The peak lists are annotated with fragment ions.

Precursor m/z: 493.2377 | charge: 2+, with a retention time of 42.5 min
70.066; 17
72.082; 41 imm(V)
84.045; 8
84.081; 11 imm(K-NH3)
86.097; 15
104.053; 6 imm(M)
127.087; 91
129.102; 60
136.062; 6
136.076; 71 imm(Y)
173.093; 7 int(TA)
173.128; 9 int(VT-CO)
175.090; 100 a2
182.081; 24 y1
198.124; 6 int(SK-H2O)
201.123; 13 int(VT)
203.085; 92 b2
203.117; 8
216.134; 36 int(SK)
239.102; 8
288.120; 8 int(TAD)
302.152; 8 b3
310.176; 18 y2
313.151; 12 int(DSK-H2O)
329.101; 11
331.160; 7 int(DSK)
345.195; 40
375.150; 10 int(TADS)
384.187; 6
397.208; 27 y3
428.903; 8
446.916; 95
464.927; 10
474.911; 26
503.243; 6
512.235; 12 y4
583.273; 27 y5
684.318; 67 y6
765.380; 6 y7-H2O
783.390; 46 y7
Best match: AMVTADSKY
Posterior probability: 99%
PTMs: none | Formula: C42H68N10O15S | Calculated monoisotopic mass: 984.4586 Da | Mass error: +2.2 ppm | Bond coverage: 7 of 8 | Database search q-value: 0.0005 | Observed mass: 984.461 Da | Order not fixed by the main ion series: A1-M2

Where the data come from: Sample organism: Homo sapiens. The samples were not digested with a protease. The experiment used orbitrap as its mass spectrometer.